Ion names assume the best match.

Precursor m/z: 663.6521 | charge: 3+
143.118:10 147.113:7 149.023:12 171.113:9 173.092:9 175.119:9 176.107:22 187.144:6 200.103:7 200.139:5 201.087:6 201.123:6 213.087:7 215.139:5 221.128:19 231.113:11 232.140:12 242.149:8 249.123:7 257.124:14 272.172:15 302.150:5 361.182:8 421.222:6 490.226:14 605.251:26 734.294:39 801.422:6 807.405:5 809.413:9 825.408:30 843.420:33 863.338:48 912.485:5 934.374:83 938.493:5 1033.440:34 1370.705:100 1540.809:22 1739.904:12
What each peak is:
int. VA-CO	143.118
int. VA	171.113
int. EA-CO	173.092
y1	175.119
int. TI-CO	187.144
a2	200.139
int. EA	201.087
int. IS	201.123
int. TI	215.139
y2	232.140
y3	361.182
y4	490.226
y5	605.251
y6	734.294
b8-H2O	825.408
b8	843.420
y7	863.338
y8	934.374
b9-H2O	938.493
y9	1033.440
Proposed peptides: {"QVNTISEAIVAEEDEEGR": "99%"}
Modifications: none | Bonds covered: 10 of 17 | Measured neutral mass: 1987.934 Da | Residues whose order the peaks leave open: Q1-A8

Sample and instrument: Sample organism: Mus musculus. Digest: trypsin. For these measurements the instrument was Q Exactive HF. The software merged each recognised isotope cluster into one peak at charge 1.